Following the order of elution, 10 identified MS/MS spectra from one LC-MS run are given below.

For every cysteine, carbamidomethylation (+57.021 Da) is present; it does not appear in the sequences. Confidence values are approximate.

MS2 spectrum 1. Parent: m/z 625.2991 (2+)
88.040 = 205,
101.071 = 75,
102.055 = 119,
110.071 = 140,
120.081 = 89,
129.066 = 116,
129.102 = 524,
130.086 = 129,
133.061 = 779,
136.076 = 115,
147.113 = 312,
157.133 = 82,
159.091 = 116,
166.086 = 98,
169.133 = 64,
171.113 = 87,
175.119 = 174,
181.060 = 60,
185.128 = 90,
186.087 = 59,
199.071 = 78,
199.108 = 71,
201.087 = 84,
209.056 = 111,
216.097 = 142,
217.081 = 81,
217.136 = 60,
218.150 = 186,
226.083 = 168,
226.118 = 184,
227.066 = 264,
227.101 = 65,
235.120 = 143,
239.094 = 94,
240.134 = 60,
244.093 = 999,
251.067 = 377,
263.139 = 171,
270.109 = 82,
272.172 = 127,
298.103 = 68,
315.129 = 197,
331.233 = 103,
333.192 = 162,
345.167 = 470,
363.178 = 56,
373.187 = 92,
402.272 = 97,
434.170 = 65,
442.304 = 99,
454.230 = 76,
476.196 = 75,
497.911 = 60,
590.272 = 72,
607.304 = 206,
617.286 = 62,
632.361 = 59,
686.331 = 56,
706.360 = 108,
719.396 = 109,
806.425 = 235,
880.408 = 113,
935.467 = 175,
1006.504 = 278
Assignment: DQAESSTEAIAK
Confidence: near certain
Could also be: nothing close
Mass error: +0.2 ppm; Bonds covered: 9 of 11
Fragment matches: 88.04 (a1); 101.07 (imm(Q)); 102.06 (imm(E)); 129.10 (y1-H2O); 130.09 (y1-NH3); 147.11 (y1); 216.10 (a2); 218.15 (y2); 226.08 (b2-H2O); 227.07 (b2-NH3); 244.09 (b2); 298.10 (b3-NH3); 315.13 (b3); 331.23 (y3); 402.27 (y4); 632.36 (y6); 719.40 (y7); 806.43 (y8); 935.47 (y9); 1006.50 (y10)

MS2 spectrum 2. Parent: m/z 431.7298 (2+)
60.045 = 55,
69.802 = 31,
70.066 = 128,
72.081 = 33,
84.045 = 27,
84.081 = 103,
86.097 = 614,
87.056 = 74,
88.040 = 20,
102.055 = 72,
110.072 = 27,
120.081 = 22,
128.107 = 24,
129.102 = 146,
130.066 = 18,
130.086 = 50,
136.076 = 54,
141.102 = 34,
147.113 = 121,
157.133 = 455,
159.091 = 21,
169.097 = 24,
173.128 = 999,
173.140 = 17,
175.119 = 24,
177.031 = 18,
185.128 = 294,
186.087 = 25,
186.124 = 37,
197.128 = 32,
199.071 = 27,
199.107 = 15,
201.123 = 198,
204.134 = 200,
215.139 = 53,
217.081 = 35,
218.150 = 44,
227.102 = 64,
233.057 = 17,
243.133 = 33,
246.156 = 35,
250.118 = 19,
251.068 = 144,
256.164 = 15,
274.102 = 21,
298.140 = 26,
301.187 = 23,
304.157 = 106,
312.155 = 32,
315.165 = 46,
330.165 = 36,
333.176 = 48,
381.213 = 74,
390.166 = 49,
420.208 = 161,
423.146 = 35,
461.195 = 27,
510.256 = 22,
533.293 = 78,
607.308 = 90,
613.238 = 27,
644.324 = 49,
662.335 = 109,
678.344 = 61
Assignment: SLEISEGK
Confidence: near certain
Could also be: nothing close
Mass error: +0.8 ppm; Bonds covered: 6 of 7
Fragment matches: 60.05 (a1); 84.05 (imm(E-H2O)); 84.08 (imm(K-NH3)); 86.10 (imm(L/I)); 102.06 (imm(E)); 129.10 (y1-H2O); 130.09 (y1-NH3); 147.11 (y1); 173.13 (a2); 186.12 (y2-H2O); 199.07 (internal SE-H2O); 201.12 (b2); 204.13 (y2); 215.14 (internal LE-CO); 217.08 (internal SE); 243.13 (internal LE); 274.10 (internal SEG); 312.16 (b3-H2O); 315.17 (y3-H2O); 330.17 (b3); 333.18 (y3); 420.21 (y4); 533.29 (y5); 644.32 (y6-H2O); 662.34 (y6)

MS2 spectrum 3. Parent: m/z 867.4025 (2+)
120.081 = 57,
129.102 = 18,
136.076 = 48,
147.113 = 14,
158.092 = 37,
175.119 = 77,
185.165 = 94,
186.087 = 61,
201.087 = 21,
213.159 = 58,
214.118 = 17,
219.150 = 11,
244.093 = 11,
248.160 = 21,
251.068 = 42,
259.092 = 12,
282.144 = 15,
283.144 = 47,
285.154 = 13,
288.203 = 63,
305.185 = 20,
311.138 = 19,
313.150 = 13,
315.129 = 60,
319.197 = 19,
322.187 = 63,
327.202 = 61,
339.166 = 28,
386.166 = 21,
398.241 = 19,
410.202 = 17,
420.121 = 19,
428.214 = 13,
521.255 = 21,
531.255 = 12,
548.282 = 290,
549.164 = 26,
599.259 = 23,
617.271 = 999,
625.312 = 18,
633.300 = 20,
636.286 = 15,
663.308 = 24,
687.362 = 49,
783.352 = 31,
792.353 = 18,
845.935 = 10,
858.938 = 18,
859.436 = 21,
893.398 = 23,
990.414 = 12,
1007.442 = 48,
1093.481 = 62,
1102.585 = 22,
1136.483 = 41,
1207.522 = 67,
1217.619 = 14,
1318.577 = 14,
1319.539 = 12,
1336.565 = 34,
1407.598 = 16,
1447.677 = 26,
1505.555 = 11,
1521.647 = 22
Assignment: LVNAEAENTEDPEFR
Confidence: near certain
Could also be: nothing close
Mass error: +0.0 ppm; Bonds covered: 12 of 14
Fragment matches: 120.08 (imm(F)); 158.09 (y1-NH3); 175.12 (y1); 185.17 (a2); 213.16 (b2); 285.15 (internal VNA); 315.13 (internal NAE); 322.19 (y2); 327.20 (b3); 386.17 (internal NAEA); 398.24 (b4); 531.26 (y4-NH3); 548.28 (y4); 663.31 (y5); 792.35 (y6); 893.40 (y7); 990.41 (y8-NH3); 1007.44 (y8); 1136.48 (y9); 1207.52 (y10); 1319.54 (y11-NH3); 1336.57 (y11); 1407.60 (y12); 1521.65 (y13)

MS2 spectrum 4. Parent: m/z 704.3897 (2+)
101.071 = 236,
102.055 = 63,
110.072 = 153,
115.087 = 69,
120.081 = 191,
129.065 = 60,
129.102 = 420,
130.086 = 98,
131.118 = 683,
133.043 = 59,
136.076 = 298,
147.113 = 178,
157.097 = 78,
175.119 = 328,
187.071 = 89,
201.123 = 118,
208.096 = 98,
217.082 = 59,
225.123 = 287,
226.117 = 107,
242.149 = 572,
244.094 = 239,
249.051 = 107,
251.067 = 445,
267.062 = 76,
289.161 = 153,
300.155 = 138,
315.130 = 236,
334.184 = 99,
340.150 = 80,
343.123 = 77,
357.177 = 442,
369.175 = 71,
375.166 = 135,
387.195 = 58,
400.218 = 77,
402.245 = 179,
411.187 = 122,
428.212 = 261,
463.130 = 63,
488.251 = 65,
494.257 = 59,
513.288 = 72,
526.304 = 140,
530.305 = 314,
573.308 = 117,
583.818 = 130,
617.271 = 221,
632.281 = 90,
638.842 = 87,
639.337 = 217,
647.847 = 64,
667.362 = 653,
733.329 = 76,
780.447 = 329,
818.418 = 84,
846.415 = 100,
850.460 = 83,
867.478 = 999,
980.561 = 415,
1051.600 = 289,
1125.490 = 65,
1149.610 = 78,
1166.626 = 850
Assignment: LQDALSLHQLNR
Confidence: near certain
Could also be: nothing close
Mass error: +1.3 ppm; Bonds covered: 11 of 11
Fragment matches: 101.07 (imm(Q)); 110.07 (imm(H)); 175.12 (y1); 187.07 (internal DA); 201.12 (internal LS); 225.12 (b2-NH3); 242.15 (b2); 244.09 (internal QD); 289.16 (y2); 300.16 (internal DAL); 315.13 (internal QDA); 340.15 (b3-NH3); 357.18 (b3); 400.22 (a4); 402.25 (y3); 411.19 (b4-NH3); 428.21 (b4); 526.30 (y9++); 530.31 (y4); 583.82 (y10++); 638.84 (y11-H2O++); 639.34 (y11-NH3++); 647.85 (y11++); 667.36 (y5); 780.45 (y6); 850.46 (y7-NH3); 867.48 (y7); 980.56 (y8); 1051.60 (y9); 1149.61 (y10-NH3); 1166.63 (y10)

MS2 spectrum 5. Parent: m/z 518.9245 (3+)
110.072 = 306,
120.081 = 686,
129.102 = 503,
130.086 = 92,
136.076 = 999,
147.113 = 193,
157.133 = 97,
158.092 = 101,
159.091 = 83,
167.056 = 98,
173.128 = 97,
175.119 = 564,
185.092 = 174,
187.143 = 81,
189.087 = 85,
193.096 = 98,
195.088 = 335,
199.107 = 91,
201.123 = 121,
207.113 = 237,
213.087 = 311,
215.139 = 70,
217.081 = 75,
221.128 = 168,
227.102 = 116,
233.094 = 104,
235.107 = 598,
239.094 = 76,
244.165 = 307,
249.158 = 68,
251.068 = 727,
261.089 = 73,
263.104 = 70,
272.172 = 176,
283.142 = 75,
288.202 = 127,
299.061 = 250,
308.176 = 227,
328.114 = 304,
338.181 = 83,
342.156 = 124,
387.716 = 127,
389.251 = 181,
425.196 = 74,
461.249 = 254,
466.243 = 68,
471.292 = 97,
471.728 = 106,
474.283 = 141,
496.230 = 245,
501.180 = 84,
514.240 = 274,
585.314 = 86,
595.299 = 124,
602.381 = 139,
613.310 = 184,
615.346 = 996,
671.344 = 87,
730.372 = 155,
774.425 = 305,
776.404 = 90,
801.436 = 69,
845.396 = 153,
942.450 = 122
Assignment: GHFTAVPDDPETLR
Confidence: near certain
Could also be: nothing close
Mass error: +2.7 ppm; Bonds covered: 10 of 13
Fragment matches: 110.07 (imm(H)); 120.08 (imm(F)); 158.09 (y1-NH3); 175.12 (y1); 195.09 (b2); 288.20 (y2); 308.18 (y5++); 328.11 (internal PDD); 342.16 (b3); 389.25 (y3); 425.20 (b4-H2O); 471.73 (y8++); 496.23 (b5-H2O); 514.24 (b5); 585.31 (a6); 595.30 (b6-H2O); 613.31 (b6); 615.35 (y5); 730.37 (y6); 845.40 (y7); 942.45 (y8)

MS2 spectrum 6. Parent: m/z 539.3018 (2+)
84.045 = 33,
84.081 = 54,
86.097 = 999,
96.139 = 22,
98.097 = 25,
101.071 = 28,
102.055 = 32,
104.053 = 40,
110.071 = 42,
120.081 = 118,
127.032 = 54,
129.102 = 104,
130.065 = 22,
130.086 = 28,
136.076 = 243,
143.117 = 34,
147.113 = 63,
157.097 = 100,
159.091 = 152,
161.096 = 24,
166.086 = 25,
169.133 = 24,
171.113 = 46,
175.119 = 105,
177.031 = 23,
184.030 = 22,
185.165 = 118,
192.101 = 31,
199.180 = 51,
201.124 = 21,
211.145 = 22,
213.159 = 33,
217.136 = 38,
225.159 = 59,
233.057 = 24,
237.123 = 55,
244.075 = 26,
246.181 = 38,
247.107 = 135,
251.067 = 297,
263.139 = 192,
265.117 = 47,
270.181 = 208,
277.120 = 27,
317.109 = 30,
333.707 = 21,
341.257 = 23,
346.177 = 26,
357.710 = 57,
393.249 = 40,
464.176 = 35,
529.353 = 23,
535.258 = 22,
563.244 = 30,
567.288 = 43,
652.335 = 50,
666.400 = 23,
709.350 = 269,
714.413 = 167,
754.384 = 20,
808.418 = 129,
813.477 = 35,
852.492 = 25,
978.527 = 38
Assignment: VGLVGGSDFVK
Confidence: near certain
Could also be: nothing close
Mass error: +2.3 ppm; Bonds covered: 8 of 10
Fragment matches: 84.08 (imm(K-NH3)); 86.10 (imm(L/I)); 120.08 (imm(F)); 129.10 (a2); 130.09 (y1-NH3); 143.12 (internal GL-CO); 147.11 (y1); 157.10 (b2); 171.11 (internal GL); 185.17 (internal LV-CO); 213.16 (internal LV); 246.18 (y2); 270.18 (b3); 317.11 (internal GGSD); 346.18 (y7-H2O++); 393.25 (y3); 652.34 (y6); 709.35 (y7); 808.42 (y8); 978.53 (y10)

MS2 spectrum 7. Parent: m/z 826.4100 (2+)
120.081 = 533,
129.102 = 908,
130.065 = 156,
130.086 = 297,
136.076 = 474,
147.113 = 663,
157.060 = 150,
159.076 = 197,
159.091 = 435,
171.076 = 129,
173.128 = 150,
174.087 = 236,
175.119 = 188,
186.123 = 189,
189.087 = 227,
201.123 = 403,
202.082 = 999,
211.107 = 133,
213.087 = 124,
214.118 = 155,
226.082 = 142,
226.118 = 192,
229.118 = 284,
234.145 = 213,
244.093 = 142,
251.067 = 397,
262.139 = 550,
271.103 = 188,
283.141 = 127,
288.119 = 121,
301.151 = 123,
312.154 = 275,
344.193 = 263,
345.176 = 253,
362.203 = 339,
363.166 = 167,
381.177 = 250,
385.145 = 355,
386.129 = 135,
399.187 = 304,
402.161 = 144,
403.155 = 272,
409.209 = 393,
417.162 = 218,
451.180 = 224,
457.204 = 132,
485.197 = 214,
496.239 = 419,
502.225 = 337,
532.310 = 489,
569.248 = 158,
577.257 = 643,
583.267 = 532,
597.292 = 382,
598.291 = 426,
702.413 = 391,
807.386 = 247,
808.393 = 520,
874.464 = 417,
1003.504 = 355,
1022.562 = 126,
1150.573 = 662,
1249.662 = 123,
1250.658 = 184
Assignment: TGENVEDAFLETAKK
Confidence: very likely
Could also be: nothing close
Mass error: -2.8 ppm; Bonds covered: 4 of 14
Fragment matches: 120.08 (imm(F)); 129.10 (y1-H2O); 130.09 (y1-NH3); 147.11 (y1); 159.08 (b2); 288.12 (b3); 402.16 (b4); 1250.66 (y11)

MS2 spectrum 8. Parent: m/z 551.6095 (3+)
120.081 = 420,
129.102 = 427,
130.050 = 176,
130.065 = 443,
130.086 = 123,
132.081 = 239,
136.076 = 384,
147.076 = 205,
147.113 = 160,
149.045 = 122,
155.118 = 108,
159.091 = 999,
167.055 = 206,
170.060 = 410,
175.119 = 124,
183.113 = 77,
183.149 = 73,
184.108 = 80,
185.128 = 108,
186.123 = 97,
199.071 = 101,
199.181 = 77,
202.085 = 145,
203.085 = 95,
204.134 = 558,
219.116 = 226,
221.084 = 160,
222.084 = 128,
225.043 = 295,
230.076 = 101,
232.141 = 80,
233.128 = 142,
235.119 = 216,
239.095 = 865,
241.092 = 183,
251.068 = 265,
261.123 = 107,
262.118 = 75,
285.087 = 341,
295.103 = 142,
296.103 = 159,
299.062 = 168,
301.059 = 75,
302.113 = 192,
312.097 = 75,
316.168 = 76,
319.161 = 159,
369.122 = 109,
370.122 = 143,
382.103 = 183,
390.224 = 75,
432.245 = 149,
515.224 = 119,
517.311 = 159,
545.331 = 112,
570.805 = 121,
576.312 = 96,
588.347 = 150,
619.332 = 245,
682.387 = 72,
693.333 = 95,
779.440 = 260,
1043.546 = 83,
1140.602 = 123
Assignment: WDNPPYTPHIIDGK
Confidence: near certain
Could also be: nothing close
Mass error: +4.4 ppm; Bonds covered: 11 of 13
Fragment matches: 129.10 (y1-H2O); 130.09 (y1-NH3); 136.08 (imm(Y)); 147.11 (y1); 159.09 (imm(W)); 186.12 (y2-H2O); 204.13 (y2); 302.11 (b2); 319.16 (y3); 390.22 (y7++); 432.25 (y4); 545.33 (y5); 570.81 (y10++); 576.31 (internal PHIID); 619.33 (y11++); 682.39 (y6); 693.33 (internal PPYTPH); 779.44 (y7); 1043.55 (y9); 1140.60 (y10)

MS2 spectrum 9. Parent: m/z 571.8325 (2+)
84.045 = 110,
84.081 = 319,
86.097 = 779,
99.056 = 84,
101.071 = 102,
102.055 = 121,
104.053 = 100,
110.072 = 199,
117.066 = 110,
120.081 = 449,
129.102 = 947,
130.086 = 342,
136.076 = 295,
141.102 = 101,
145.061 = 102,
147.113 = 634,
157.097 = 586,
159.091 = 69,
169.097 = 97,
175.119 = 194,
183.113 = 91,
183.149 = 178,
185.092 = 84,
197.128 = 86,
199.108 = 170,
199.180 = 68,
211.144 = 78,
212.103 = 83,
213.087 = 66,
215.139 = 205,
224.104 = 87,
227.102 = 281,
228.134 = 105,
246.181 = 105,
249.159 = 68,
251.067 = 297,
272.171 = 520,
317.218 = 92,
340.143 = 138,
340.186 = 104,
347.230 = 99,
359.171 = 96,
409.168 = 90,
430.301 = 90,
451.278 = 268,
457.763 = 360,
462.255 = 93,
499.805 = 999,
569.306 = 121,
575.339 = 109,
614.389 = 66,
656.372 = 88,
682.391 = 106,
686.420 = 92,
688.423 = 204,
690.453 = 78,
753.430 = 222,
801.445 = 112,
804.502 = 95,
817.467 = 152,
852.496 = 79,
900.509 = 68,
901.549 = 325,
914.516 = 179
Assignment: GSPPNFILAVK
Confidence: near certain
Could also be: nothing close
Mass error: +0.8 ppm; Bonds covered: 8 of 10
Fragment matches: 84.08 (imm(K-NH3)); 86.10 (imm(L/I)); 117.07 (a2); 120.08 (imm(F)); 129.10 (y1-H2O); 130.09 (y1-NH3); 145.06 (b2); 147.11 (y1); 224.10 (b3-H2O); 246.18 (y2); 317.22 (y3); 359.17 (internal PNF); 430.30 (y4); 451.28 (y8++); 499.81 (y9++); 569.31 (internal PPNFI); 656.37 (internal PNFILA); 682.39 (internal PPNFIL); 690.45 (y6); 804.50 (y7); 901.55 (y8)

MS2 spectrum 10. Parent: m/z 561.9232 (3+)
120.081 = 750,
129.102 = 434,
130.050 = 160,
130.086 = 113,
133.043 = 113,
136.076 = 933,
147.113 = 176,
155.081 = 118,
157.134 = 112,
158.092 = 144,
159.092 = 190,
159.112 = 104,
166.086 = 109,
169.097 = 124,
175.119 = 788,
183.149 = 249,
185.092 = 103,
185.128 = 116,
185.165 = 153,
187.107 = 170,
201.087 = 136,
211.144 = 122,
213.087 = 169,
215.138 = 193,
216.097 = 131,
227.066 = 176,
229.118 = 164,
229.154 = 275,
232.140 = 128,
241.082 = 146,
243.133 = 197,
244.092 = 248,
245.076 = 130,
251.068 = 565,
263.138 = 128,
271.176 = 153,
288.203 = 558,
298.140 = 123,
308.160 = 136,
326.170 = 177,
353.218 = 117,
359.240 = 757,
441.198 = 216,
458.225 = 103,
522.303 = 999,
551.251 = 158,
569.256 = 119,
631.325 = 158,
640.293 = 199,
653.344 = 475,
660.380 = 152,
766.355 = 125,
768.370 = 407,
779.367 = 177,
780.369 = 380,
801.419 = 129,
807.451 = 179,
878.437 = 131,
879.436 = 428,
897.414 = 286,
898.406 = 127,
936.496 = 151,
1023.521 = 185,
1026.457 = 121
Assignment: ETLDQAEEDMYALR
Confidence: near certain
Could also be: nothing close
Mass error: +1.2 ppm; Bonds covered: 8 of 13
Fragment matches: 136.08 (imm(Y)); 157.13 (internal AL-CO); 158.09 (y1-NH3); 175.12 (y1); 185.13 (internal AL); 201.09 (internal AE); 213.09 (b2-H2O); 215.14 (internal TL); 216.10 (internal DQ-CO); 227.07 (internal ED-H2O); 229.12 (internal LD); 244.09 (internal DQ); 245.08 (internal ED); 271.18 (y2-NH3); 288.20 (y2); 326.17 (b3-H2O); 359.24 (y3); 441.20 (b4-H2O); 458.23 (internal TLDQ); 522.30 (y4); 569.26 (b5-H2O); 640.29 (b6-H2O); 653.34 (y5); 768.37 (y6); 897.41 (y7); 1026.46 (y8)

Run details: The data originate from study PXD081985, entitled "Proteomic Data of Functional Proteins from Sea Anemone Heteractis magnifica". Proteins of the sea anemone Heteractis magnifica tentacle and column were profiled by integrating transcriptome and shotgun proteomics to catalogue venom and functional protein families. This deposit holds tissue proteome runs; the tissues were compared descriptively. Conditions of this sample: organism: Heteractis magnifica; material: tentacle tissue. The proteins had been digested by trypsin. Fragment spectra were generated by HCD and measured on Q Exactive.